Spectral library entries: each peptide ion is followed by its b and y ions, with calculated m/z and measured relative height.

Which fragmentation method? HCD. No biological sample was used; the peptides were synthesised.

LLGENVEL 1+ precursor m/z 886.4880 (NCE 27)
227.175 [36] (b2);
261.145 [17] (y2);
284.197 [18] (b3);
413.239 [35] (b4);
474.256 [16] (y4);
527.282 [59] (b5);
626.351 [100] (b6);
755.393 [48] (b7)

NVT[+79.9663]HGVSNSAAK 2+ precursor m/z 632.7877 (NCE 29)
147.113 [31] (y1);
214.119 [17] (b2);
218.150 [35] (y2);
289.187 [9] (y3);
376.219 [10] (y4);
395.133 [19] (b3);
435.725 [49] (y9(2+));
488.698 [7] (b9(2+));
490.262 [5] (y5);
526.232 [14] (y10(2+));
532.192 [8] (b4);
577.294 [35] (y6);
589.213 [6] (b5);
676.362 [13] (y7);
688.281 [12] (b6);
733.384 [100] (y8);
870.443 [50] (y9);
889.356 [4] (b8);
976.388 [2] (b9);
1047.426 [5] (b10);
1051.457 [7] (y10);
1118.463 [8] (b11)

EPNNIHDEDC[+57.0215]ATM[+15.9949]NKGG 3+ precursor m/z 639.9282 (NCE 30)
133.061 [16] (y2);
261.156 [14] (y3);
312.145 [29] (y6(2+));
347.663 [8] (y7(2+));
375.199 [29] (y4);
427.678 [11] (y8(2+));
522.234 [45] (y5);
549.713 [8] (y10(2+));
623.282 [100] (y6);
675.756 [27] (y12(2+));
694.319 [48] (y7);
732.298 [13] (y13(2+));
789.320 [13] (y14(2+));
846.341 [13] (y15(2+));
854.349 [17] (y8);
969.376 [6] (y9);
1098.419 [6] (y10);
1213.446 [5] (y11)

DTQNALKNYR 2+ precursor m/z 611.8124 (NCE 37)
175.119 [35] (y1);
217.082 [19] (b2);
338.182 [18] (y2);
345.140 [4] (b3);
439.746 [9] (y7(2+));
452.225 [46] (y3);
459.183 [11] (b4);
503.775 [6] (y8(2+));
530.221 [14] (b5);
554.299 [5] (y9(2+));
580.320 [64] (y4);
693.404 [68] (y5);
764.441 [72] (y6);
878.484 [100] (y7);
1006.543 [29] (y8)

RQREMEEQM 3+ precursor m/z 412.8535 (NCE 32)
150.058 [43] (y1);
221.138 [6] (b3(2+));
285.167 [4] (b2);
285.659 [25] (b4(2+));
351.179 [22] (b5(2+));
415.701 [71] (b6(2+));
441.268 [2] (b3);
480.222 [100] (b7(2+));
544.251 [29] (b8(2+));
830.394 [3] (b6);
959.436 [3] (b7)

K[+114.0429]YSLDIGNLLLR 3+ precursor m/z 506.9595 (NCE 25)
175.119 [8] (y1);
201.147 [1] (y3(2+));
257.689 [3] (y4(2+));
288.203 [28] (y2);
314.711 [4] (y5(2+));
343.221 [2] (y6(2+));
361.179 [7] (b5(2+));
399.763 [5] (y7(2+));
401.287 [64] (y3);
406.208 [7] (b2);
417.721 [3] (b6(2+));
446.232 [4] (b7(2+));
493.241 [8] (b3);
503.254 [5] (b8(2+));
514.371 [29] (y4);
559.796 [9] (b9(2+));
606.325 [8] (b4);
628.414 [33] (y5);
685.436 [69] (y6);
721.352 [100] (b5);
798.520 [5] (y7);
834.436 [17] (b6);
891.457 [15] (b7);
913.547 [3] (y8);
1005.500 [20] (b8);
1118.584 [2] (b9)

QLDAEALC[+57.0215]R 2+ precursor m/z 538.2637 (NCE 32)
175.119 [15] (y1);
242.150 [10] (b2);
335.150 [25] (y2);
357.177 [3] (b3);
448.234 [32] (y3);
519.271 [87] (y4);
648.313 [54] (y5);
719.350 [45] (y6);
834.377 [100] (y7);
947.461 [10] (y8)

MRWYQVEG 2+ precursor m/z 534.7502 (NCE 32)
205.082 [9] (y2);
288.149 [8] (b2);
304.150 [4] (y3);
383.179 [18] (b5(2+));
432.713 [2] (b6(2+));
474.228 [4] (b3);
637.292 [31] (b4);
765.350 [100] (b5);
864.419 [45] (b6);
993.461 [1] (b7)

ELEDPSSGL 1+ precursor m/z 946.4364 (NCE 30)
243.134 [6] (b2);
276.155 [9] (y3);
363.187 [7] (y4);
460.240 [100] (y5);
487.203 [11] (b4);
575.267 [19] (y6);
584.256 [5] (b5);
671.288 [5] (b6);
758.320 [6] (b7);
815.342 [8] (b8)

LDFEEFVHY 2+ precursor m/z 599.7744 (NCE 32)
182.081 [7] (y1);
229.118 [40] (b2);
319.140 [100] (y2);
376.187 [8] (b3);
418.208 [20] (y3);
485.719 [5] (y7(2+));
505.229 [5] (b4);
565.277 [18] (y4);
694.320 [38] (y5);
823.362 [34] (y6);
970.430 [42] (y7);
1085.457 [33] (y8)

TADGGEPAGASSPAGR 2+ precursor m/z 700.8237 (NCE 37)
173.092 [9] (b2);
175.119 [3] (y1);
232.140 [2] (y2);
288.119 [7] (b3);
345.140 [2] (b4);
400.230 [10] (y4);
402.162 [2] (b5);
435.725 [10] (y10(2+));
487.262 [6] (y5);
531.205 [2] (b6);
574.294 [12] (y6);
645.331 [6] (y7);
702.353 [24] (y8);
773.390 [12] (y9);
870.443 [100] (y10);
999.485 [4] (y11);
1056.507 [4] (y12);
1113.528 [6] (y13);
1228.555 [5] (y14)

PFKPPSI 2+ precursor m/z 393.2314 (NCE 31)
132.102 [4] (y1);
219.134 [4] (y2);
235.642 [3] (b4(2+));
245.128 [4] (b2);
316.187 [11] (y3);
327.684 [3] (b6(2+));
373.223 [4] (b3);
413.239 [100] (y4);
470.276 [4] (b4);
541.334 [13] (y5);
654.361 [1] (b6);
688.403 [10] (y6)

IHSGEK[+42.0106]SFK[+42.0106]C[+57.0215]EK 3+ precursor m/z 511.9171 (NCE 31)
147.113 [19] (y1);
251.150 [62] (b2);
276.155 [4] (y2);
303.649 [3] (y4(2+));
338.182 [17] (b3);
347.680 [10] (b6(2+));
377.184 [20] (y5(2+));
391.196 [9] (b7(2+));
395.204 [4] (b4);
420.700 [4] (y6(2+));
436.186 [70] (y3);
524.246 [31] (b5);
606.292 [100] (y4);
694.352 [24] (b6);
753.360 [70] (y5);
781.384 [16] (b7);
840.392 [82] (y6);
928.452 [8] (b8);
1010.498 [4] (y7)